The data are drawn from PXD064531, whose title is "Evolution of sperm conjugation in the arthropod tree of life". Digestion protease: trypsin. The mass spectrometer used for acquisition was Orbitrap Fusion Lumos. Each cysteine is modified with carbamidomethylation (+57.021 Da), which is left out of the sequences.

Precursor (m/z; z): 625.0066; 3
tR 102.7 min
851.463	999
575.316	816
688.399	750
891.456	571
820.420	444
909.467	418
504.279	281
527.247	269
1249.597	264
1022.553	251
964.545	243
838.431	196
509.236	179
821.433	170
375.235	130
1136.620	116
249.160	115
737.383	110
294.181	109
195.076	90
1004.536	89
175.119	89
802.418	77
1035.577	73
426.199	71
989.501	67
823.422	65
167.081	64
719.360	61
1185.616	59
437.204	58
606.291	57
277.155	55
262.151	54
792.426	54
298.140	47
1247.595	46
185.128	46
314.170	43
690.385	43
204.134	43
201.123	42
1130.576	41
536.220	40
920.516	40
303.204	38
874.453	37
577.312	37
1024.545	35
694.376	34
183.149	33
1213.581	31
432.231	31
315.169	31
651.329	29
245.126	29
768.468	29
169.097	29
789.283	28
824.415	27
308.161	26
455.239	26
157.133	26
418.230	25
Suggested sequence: PAEQTPLTALYLAELSR (secure)
PTMs: none
Molecular formula: C84H137N21O27
Mass error: -0.7 ppm
Matched intensity: 77%
Bond coverage: 14 of 16
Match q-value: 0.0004
Measured neutral mass: 1871.998 Da
Order taken from the database: P1-A2, P6-L7
Labelled peaks: 175.119 -> y1, 262.151 -> y2, 375.235 -> y3, 504.279 -> y4, 575.316 -> y5, 688.399 -> y6, 851.463 -> y7, 964.545 -> y8, 1035.577 -> y9, 169.097 -> b2, 298.140 -> b3, 426.199 -> b4, 527.247 -> b5, 737.383 -> b7, 838.431 -> b8, 909.467 -> b9, 1022.553 -> b10, 1185.616 -> b11, 245.126 -> y2-NH3, 509.236 -> b5-H2O, 606.291 -> b6-H2O, 820.420 -> b8-H2O, 891.456 -> b9-H2O, 1004.536 -> b10-H2O, 157.133 -> int. AL-CO, 185.128 -> int. AL, 201.123 -> int. LS, 249.160 -> int. LY-CO, 277.155 -> int. LY, 314.170 -> int. LAE